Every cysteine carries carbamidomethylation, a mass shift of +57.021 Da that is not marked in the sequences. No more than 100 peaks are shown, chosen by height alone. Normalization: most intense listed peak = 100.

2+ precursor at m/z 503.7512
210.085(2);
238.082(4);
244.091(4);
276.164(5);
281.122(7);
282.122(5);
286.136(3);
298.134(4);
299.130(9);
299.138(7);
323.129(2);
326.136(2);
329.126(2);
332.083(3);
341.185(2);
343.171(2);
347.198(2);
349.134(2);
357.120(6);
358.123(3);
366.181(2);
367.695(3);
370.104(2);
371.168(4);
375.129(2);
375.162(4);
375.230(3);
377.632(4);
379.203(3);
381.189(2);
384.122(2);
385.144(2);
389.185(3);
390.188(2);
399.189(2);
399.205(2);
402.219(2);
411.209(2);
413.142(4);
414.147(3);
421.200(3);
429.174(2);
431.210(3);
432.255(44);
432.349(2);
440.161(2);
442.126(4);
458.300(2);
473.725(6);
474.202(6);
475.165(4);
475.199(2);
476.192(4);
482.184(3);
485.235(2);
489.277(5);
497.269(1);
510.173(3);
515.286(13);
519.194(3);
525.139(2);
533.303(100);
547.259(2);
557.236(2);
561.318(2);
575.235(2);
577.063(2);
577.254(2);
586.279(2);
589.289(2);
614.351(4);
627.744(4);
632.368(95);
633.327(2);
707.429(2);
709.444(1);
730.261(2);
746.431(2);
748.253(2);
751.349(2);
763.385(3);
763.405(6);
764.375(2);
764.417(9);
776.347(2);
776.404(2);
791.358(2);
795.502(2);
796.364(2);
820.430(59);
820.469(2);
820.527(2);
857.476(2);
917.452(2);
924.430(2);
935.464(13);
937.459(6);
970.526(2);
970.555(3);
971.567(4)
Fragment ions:
533.303	y5
632.368	y6
820.430	y8
432.255	y4
935.464	y9
515.286	y5-18
474.202	b5
357.120	b4-18
763.405	y7
276.164	y2
614.351	y6-18
244.091	b3
375.230	y3
389.185	internal-GMVT
358.123	b4-18 iso1
917.452	y9-18
575.235	b6
557.236	b6-18
375.129	b4
Best match: ADGMVTGVTR (0.99)
Formula: C40H71N13O15S | Calculated monoisotopic mass: 1005.4913 Da | Error: -3.5 ppm | Intensity explained: 62% | Backbone bonds with an ion: 8 of 9 | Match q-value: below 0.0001 | Protein: NADP-dependent malic enzyme (CCNA_03663, A0A0H3CFK2) | Location: 557-566 | Peptide ends: one end was not made by the enzyme

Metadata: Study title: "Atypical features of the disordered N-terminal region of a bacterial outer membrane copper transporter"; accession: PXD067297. The sample analysed here came from Caulobacter vibrioides NA1000. Conditions of this sample: strain: NA1000; medium: PYE. Peptides were produced with trypsin as the protease. For these measurements the instrument was timsTOF Pro.